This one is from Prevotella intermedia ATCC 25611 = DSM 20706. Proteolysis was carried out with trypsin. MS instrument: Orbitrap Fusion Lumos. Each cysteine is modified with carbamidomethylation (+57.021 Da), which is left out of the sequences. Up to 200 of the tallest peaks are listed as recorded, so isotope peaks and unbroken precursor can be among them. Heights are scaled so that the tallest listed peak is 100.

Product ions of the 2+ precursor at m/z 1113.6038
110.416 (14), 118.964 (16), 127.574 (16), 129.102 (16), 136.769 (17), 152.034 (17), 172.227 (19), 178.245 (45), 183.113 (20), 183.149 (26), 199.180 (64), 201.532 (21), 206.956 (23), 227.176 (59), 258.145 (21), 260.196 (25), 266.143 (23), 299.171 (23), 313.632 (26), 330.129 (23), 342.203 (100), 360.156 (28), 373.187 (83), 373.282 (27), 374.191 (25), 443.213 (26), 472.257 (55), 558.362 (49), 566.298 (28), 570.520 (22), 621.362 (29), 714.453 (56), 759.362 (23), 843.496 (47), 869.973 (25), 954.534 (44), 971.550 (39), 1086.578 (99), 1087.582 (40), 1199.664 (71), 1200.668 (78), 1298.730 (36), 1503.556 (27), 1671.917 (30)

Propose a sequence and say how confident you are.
{"ILDVDPFQVLDQEGVGQLIK": "99%"}

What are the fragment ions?
y2 at 260.196, y3 at 373.282, y5 at 558.362, y7 at 714.453, y8 at 843.496, y9 at 971.550, y10 at 1086.578, y11 at 1199.664, y12 at 1298.730, b2 at 227.176, b3 at 342.203, y1-H2O at 129.102, y9-NH3 at 954.534, a2 at 199.180, int. GQL at 299.171, int. DVD at 330.129, int. DPF at 360.156, int. PFQ at 373.187, int. LDVD at 443.213, int. PFQV at 472.257, int. PFQ M+1 at 374.191, y10 M+1 at 1087.582, y11 M+1 at 1200.668